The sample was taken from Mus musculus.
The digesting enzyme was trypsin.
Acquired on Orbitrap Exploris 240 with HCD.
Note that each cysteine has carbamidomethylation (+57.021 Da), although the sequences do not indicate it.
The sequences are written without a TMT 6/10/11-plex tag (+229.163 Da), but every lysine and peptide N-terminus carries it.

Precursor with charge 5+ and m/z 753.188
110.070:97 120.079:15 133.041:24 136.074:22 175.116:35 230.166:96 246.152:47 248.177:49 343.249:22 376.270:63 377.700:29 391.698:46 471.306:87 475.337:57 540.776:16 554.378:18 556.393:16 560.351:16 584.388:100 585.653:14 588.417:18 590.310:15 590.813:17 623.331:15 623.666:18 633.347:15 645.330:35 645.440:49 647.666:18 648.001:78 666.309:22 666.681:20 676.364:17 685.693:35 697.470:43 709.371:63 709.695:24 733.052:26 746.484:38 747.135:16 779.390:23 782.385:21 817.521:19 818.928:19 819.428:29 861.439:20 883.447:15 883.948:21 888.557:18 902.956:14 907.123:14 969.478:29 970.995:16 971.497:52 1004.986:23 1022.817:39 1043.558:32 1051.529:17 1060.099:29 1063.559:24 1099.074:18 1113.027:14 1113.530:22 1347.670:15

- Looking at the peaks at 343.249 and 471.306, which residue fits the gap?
  A difference of 128.057 is observed; it matches glutamine (Q), residue mass 128.059.

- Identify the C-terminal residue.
  Residue: arginine (R).

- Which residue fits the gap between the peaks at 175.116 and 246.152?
  The residue mass of alanine (A) is 71.037, which matches the gap of 71.036.

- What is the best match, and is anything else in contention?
  LQLLCGEHKSENEEELEKELYQEAR
Estimated confidence: confident
Other contenders: none

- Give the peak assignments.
  175.116 [y1], 246.152 [y2], 666.309 [y5], 779.390 [y6], 633.347 [y8++], 818.928 [y11++], 883.447 [y12++], 1004.986 [y14++], 1113.027 [y16++], 861.439 [y17+++], 907.123 [y18+++], 343.249 [b1], 471.306 [b2], 584.388 [b3], 697.470 [b4], 1043.558 [b7], 590.813 [b8++], 623.331 [b12+++], 556.393 [a3], 110.070 [imm(H)], 133.041 [imm(C(cam))], 136.074 [imm(Y)], 230.166 [cleaved tag], 623.666 [b12+++ iso1], 819.428 [y11++ iso1], 883.948 [y12++ iso1], 1113.530 [y16++ iso1]